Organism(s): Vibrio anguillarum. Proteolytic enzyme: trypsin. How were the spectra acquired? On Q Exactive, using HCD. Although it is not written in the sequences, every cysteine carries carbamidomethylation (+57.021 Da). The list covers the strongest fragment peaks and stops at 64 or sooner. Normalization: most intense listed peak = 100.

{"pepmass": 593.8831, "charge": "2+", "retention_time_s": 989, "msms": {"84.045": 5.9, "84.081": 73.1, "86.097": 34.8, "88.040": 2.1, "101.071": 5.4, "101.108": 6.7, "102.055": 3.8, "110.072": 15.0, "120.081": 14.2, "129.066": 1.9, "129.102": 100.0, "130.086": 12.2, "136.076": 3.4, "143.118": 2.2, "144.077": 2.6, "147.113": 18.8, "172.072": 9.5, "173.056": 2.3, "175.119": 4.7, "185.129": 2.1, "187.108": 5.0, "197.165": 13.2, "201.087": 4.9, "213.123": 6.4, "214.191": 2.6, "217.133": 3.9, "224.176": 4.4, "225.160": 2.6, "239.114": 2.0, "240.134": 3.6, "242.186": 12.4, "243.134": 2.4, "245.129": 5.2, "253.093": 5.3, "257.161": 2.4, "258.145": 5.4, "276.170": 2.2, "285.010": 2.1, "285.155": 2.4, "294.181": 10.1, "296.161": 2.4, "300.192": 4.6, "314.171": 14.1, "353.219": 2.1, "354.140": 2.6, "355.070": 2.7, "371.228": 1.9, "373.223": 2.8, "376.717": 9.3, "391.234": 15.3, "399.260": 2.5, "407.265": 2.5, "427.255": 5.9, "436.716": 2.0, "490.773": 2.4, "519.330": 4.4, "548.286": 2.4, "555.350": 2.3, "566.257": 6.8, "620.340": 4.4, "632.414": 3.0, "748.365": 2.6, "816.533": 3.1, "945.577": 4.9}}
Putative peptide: KIEAIIKPFK [secure, 99%]
Molecular formula: C58H99N13O13 | Calculated mass: 1185.7485 Da | Error: +2.6 ppm | Share of listed intensity explained: 70% | Backbone bonds with an ion: 7 of 9 | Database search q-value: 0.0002 | Observed mass: 1185.752 Da
Fragment assignments: {"147.113": "y1", "294.181": "y2", "391.234": "y3", "519.330": "y4", "632.414": "y5", "816.533": "y7", "945.577": "y8", "242.186": "b2", "371.228": "b3", "555.350": "b5", "129.102": "y1-18", "130.086": "y1-17", "276.170": "y2-18", "373.223": "y3-18", "224.176": "b2-18", "225.160": "b2-17", "353.219": "b3-18", "101.108": "a1", "214.191": "a2", "296.161": "internal IEA-18", "314.171": "internal IEA", "427.255": "internal IEAI", "84.045": "immonium E-18", "84.081": "immonium K-17", "86.097": "immonium L/I", "102.055": "immonium E", "120.081": "immonium F"}